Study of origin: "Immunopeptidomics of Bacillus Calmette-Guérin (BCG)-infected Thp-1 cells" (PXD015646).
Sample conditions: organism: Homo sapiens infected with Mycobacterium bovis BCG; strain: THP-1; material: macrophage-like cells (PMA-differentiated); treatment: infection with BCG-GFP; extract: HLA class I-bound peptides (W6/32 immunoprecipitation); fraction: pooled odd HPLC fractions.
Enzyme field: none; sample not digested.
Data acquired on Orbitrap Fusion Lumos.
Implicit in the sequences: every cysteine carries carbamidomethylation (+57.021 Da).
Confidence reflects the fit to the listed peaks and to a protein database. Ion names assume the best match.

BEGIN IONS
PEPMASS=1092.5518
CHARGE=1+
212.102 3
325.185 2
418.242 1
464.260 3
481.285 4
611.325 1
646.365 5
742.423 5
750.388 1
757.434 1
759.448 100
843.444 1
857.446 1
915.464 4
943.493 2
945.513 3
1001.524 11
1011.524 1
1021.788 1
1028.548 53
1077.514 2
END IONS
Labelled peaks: y6 759.448; y8 +AD 945.513; y6-NH3 742.423; y7-NH3 857.446; b7-CH4SO 750.388; precursor-CH4SO 1028.548; internal PN 212.102; internal PNI 325.185; internal PNIR 481.285
Proposed peptide: M(+15.99)ADPNIRFL
Probability: 90%
Mods: oxidation on M1; Molecular formula: C48H77N13O14S; Precursor mass error: +1.1 ppm; Bonds covered: 2 of 8; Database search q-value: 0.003; From protein: Stimulator of interferon genes protein (STING1, Q86WV6); Residues: 214-222; Measured neutral mass: 1091.545 Da